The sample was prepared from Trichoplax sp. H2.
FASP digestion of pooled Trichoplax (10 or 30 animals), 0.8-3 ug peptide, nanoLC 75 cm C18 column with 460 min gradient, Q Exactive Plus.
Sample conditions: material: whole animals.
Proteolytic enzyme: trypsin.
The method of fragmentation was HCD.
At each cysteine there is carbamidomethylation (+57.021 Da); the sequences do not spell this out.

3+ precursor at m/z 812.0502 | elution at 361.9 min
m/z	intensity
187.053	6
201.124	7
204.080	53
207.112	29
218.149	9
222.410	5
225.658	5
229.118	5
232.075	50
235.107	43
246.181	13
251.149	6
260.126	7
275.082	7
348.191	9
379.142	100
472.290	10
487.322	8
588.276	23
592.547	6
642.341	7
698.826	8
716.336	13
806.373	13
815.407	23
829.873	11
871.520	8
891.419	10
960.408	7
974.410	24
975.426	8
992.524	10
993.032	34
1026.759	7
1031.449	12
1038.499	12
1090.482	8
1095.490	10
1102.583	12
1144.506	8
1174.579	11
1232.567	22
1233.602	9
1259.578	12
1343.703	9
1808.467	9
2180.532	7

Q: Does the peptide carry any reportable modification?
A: None.

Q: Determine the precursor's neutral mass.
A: From (m/z − 1.00728) × 3 we get 2433.129 Da.

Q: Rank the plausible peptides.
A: MREDAIVCNIGHFDCELQVK 99%

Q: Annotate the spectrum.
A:
  246.181 y2
  487.322 y4
  588.276 y9^2
  698.826 b12^2
  716.336 b6
  806.373 precursor-NH3^3
  815.407 b7
  829.873 b14^2
  891.419 y7
  974.410 b16^2
  975.426 b8
  1038.499 y8
  1144.506 b19^2
  1232.567 y10
  1259.578 b11

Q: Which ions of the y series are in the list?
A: y2, y4, y7, y8, y9 and y10.

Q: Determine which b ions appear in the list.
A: b6, b7, b8, b11, b12, b14, b16 and b19.